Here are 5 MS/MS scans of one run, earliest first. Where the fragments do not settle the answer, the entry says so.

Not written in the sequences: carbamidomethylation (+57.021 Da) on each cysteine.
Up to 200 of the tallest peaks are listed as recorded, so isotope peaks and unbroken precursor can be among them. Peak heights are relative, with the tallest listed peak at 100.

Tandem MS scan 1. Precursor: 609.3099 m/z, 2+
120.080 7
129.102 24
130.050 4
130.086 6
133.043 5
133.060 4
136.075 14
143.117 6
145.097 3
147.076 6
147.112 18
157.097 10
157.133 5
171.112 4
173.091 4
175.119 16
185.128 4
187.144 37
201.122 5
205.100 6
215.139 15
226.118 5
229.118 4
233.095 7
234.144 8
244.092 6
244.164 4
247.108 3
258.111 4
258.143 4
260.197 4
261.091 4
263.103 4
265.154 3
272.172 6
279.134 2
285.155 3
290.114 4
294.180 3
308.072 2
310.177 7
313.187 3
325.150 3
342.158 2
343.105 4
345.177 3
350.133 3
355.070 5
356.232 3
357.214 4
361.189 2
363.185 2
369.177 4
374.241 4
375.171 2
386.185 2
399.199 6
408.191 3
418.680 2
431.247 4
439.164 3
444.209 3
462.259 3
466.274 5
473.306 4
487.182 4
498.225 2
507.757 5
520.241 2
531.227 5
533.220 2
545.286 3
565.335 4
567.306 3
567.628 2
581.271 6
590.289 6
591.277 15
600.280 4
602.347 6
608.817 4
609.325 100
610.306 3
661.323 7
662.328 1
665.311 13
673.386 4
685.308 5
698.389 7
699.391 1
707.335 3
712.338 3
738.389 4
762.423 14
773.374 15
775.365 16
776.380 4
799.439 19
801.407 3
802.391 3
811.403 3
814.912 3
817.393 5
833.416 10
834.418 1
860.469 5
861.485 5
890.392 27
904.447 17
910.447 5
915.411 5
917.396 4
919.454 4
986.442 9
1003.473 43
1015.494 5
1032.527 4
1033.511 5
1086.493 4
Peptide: TIIDNATQADR
Estimated confidence: 0.98
Calculated monoisotopic mass: 1216.6048 Da | Error: +0.4 ppm | Observed mass: 1216.605 Da
Annotation:
| m/z | ion |
|---|---|
| 1003.473 | y9 |
| 187.144 | a2 |
| 890.392 | y8 |
| 775.365 | y7 |
| 175.119 | y1 |
| 215.139 | b2 |
| 986.442 | y9-NH3 |
| 661.323 | y6 |
| 590.289 | y5 |
| 910.447 | b9-H2O |
| 662.328 | y6 isotope |

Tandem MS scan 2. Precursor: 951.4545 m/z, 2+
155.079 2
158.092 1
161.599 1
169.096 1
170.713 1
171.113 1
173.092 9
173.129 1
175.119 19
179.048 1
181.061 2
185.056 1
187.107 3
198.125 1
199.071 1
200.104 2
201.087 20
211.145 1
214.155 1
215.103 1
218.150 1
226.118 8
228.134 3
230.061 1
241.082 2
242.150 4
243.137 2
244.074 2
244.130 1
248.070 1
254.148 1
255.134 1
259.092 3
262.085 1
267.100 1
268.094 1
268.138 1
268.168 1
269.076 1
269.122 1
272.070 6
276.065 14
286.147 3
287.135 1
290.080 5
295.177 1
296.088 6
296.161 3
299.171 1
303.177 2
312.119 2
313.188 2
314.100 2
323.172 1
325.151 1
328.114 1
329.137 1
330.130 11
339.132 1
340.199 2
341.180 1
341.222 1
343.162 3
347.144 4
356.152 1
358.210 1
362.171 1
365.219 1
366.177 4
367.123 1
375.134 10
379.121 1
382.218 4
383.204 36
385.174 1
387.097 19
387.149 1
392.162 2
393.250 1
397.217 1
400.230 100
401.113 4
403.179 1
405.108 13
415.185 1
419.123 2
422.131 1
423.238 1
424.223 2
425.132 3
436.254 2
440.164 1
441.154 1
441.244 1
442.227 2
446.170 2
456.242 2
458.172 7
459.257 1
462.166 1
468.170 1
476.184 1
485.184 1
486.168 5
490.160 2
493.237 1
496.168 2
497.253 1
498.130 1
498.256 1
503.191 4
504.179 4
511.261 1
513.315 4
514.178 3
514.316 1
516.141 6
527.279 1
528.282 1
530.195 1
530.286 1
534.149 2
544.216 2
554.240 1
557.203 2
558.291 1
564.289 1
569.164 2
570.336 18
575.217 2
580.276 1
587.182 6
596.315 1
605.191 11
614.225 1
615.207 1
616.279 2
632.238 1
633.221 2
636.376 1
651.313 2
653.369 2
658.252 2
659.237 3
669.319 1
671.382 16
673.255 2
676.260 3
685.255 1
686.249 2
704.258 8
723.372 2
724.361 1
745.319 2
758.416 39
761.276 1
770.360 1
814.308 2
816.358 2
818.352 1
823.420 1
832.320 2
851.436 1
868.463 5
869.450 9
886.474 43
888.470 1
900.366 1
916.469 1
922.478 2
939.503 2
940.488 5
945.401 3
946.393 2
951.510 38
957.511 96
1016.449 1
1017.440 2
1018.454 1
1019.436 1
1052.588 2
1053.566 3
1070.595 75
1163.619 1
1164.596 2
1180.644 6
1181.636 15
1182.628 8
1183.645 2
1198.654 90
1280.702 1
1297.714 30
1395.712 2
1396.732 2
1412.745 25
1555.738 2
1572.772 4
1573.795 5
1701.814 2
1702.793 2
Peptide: unassigned
Observed mass: 1900.894 Da

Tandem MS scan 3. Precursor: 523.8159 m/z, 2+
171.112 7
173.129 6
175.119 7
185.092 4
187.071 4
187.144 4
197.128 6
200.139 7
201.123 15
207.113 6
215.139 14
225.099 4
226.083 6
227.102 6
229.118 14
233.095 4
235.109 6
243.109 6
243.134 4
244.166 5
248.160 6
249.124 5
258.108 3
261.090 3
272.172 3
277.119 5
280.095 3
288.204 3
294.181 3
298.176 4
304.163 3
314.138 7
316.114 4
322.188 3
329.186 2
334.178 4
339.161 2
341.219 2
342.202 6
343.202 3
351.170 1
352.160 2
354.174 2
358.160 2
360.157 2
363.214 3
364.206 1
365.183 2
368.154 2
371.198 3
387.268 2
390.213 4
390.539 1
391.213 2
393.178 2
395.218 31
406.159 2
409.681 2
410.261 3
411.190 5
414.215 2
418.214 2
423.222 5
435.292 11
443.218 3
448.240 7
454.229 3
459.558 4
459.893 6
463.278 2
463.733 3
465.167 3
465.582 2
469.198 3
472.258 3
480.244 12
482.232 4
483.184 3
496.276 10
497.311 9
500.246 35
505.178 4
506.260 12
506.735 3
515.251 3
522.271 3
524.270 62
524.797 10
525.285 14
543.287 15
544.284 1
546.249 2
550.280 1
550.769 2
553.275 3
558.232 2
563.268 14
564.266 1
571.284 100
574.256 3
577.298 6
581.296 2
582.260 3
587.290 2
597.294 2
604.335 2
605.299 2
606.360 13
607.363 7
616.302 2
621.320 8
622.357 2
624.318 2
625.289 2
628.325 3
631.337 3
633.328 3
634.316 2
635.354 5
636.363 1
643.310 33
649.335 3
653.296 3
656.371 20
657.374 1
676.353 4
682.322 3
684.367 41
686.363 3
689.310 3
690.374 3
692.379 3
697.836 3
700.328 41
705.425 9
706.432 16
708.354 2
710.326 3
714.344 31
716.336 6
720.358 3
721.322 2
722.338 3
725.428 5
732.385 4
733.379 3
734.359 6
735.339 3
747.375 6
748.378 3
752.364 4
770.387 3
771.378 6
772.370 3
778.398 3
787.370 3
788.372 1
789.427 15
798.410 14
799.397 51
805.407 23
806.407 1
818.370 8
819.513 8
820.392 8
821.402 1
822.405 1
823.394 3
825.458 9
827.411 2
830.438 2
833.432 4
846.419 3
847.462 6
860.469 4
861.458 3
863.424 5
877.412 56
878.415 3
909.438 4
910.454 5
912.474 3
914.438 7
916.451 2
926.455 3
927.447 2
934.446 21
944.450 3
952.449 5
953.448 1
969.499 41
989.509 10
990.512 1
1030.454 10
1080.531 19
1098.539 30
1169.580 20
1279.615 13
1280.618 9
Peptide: not identified
Observed mass: 1045.617 Da
Several fragments fit a peptide of similar m/z: DRVEAINQAEGIVHDTEAK (4+), giving y4 448.240, b4 500.246, y5 563.268, b5 571.284, b6 684.367, y6 700.328, b7 798.410, y7 799.397, y8 912.474, y9 969.499, y10 1098.539, y11 1169.580

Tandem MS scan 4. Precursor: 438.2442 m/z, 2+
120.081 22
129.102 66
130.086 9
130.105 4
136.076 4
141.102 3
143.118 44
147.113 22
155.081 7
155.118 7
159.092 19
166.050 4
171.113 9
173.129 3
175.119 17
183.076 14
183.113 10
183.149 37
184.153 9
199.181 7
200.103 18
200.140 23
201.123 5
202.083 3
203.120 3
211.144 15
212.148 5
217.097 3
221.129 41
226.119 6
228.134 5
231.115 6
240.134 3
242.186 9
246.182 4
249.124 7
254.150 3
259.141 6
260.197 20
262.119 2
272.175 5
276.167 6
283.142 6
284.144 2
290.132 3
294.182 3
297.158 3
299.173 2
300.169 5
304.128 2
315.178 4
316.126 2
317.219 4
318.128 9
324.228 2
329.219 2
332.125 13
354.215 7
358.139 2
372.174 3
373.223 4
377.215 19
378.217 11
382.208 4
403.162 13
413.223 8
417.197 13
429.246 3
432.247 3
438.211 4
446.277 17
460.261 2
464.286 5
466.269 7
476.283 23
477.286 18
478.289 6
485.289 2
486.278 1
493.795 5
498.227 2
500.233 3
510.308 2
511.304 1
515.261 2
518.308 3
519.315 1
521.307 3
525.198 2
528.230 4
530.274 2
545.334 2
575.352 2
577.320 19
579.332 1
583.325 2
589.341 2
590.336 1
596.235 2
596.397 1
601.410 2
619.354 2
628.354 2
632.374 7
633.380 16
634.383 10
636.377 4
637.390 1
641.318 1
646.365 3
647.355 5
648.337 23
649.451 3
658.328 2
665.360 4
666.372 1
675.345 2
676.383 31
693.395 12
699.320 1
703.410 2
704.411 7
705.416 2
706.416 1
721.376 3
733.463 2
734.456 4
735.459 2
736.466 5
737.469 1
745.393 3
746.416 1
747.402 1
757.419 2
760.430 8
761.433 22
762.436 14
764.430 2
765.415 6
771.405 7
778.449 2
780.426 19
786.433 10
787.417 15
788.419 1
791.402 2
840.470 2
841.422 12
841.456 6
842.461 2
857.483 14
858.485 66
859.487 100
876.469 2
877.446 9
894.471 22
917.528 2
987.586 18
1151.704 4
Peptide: AQVMWLK
Estimated confidence: 0.90
Calculated monoisotopic mass: 874.4735 Da | Error: +0.4 ppm | Observed mass: 874.474 Da
Annotation:
| m/z | ion |
|---|---|
| 129.102 | y1-H2O |
| 676.383 | y5 |
| 147.113 | y1 |
| 260.197 | y2 |
| 159.092 | immonium W |
| 577.320 | y4 |
| 200.103 | b2 |
| 446.277 | y3 |
| 787.417 | y6-NH3 |
| 183.076 | b2-NH3 |
| 130.086 | y1-NH3 |
| 242.186 | y2-H2O |
| 130.105 | y1-H2O isotope |
| 299.173 | b3 |
| 788.419 | y6-NH3 isotope |

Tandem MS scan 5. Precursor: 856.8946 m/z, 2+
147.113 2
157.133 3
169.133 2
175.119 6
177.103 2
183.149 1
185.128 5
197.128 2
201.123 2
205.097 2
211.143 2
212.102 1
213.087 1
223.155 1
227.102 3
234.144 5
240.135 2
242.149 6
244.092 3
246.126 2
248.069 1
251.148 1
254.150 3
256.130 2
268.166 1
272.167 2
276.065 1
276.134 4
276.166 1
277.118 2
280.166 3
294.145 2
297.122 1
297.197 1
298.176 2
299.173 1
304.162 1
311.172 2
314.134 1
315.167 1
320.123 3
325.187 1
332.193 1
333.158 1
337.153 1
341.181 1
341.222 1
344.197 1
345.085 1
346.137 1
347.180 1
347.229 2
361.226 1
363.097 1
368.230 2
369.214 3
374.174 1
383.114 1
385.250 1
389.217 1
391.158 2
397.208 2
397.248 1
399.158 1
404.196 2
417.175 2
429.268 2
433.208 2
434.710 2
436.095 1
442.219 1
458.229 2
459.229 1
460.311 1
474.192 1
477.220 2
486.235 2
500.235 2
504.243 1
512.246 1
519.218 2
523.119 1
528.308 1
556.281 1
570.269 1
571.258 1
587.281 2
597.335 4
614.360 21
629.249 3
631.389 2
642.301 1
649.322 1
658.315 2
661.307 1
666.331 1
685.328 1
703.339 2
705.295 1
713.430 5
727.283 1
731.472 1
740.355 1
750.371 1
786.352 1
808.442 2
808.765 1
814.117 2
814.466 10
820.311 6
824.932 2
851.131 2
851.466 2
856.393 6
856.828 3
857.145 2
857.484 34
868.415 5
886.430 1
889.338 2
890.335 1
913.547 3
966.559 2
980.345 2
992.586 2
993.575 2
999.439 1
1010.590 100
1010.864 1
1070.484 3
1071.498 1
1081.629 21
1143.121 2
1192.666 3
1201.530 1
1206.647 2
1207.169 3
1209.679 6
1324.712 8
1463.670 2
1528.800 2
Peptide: unassigned
Observed mass: 1711.775 Da

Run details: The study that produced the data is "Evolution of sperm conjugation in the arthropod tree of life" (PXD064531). The study traces how sperm conjugation evolved across arthropods and uses comparative proteomics of spermatostyles (sperm conjugate structures) from true bugs to test for molecular convergence with beetles. Spermatostyles pooled from several males were prepared in two replicate samples per species, each split into four gel slices. Digestion protease: trypsin. Analysis was carried out on Orbitrap Fusion Lumos.